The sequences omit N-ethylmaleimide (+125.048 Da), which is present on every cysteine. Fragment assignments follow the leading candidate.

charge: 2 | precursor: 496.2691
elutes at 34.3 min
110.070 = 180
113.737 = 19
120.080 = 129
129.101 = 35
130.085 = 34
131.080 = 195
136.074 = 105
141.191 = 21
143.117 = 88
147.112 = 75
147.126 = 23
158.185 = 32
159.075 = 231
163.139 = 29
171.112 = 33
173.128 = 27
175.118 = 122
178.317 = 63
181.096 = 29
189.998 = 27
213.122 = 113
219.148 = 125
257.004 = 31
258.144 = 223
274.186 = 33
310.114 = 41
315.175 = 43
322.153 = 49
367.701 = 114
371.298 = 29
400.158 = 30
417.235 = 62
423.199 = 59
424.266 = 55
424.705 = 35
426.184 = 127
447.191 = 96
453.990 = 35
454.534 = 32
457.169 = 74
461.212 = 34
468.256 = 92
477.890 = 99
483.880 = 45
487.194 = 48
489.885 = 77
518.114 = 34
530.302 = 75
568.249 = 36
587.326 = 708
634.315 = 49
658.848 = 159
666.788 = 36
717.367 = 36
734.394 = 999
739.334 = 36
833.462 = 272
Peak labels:
y1	175.118
y2	274.186
y4	530.302
y5	587.326
y6	734.394
y6++	367.701
y7	833.462
y7++	417.235
b2	159.075
b3	258.144
y6-NH3	717.367
a2	131.080
internal AV-CO	143.117
internal AV	171.112
internal FGQQ	461.212
Imm-F	120.080
Possible peptides:
  SAVFGQQVR (99%)
Mods: none
Elemental formula: C43H70N14O13
Calculated mass: 990.5247 Da
Precursor mass error: -1.0 ppm
Share of listed intensity explained: 58%
Bond coverage: 6 of 8
Protein's organism: Rhodotorula toruloides
Neutral mass: 990.524 Da

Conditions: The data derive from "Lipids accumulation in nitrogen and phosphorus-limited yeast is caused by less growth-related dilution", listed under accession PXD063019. Organisms in this study: Yarrowia lipolytica and Rhodotorula toruloides. Experimental condition: strain: IFO0880; material: cells; method: label-free data-dependent acquisition, Orbitrap Fusion Lumos. Proteolysis was carried out with trypsin. Ion dissociation was performed by HCD.